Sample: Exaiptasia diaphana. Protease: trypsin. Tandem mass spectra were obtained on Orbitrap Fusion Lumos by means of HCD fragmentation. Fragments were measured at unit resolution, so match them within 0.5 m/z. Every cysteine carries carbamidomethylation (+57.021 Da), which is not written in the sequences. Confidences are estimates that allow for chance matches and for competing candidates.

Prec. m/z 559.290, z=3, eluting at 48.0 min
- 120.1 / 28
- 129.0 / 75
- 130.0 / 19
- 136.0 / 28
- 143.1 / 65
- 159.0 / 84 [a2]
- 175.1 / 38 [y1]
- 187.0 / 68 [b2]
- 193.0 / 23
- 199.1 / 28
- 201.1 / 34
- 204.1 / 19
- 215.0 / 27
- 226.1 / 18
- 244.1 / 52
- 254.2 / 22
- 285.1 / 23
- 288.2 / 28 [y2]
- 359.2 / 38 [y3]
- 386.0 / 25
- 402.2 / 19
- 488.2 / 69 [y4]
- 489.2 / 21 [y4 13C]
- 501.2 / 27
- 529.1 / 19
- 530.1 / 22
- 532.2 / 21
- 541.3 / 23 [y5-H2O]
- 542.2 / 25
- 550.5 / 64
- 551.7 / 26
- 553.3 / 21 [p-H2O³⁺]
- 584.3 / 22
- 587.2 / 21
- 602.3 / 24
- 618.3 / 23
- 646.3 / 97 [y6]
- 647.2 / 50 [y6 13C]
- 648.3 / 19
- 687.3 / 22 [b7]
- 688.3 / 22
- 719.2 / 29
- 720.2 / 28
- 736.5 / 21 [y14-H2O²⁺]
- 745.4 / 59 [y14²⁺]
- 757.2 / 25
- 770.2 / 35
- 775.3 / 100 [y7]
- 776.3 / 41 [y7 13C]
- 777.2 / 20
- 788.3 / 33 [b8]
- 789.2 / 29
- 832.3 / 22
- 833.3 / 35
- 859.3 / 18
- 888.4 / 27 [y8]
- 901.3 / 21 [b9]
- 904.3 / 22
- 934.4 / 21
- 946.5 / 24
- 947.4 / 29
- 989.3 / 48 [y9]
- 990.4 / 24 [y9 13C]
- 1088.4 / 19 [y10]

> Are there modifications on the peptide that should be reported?
No, nothing to report.

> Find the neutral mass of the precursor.
Taking the proton mass 1.00728 off the m/z and then multiplying by 3 gives 1674.848 Da.

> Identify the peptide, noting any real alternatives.
DATGDKVTIESAEAIR [confident, 99%]

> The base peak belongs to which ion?
m/z 775.3 corresponds to y7, i.e. the last 7 residues (ESAEAIR), charge 1+.

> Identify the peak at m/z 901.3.
The peak at m/z 901.3 is b9: the first 9 residues (DATGDKVTI), charge 1+.

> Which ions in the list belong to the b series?
b2, b7, b8 and b9.

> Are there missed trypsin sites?
1, C-terminal to K6.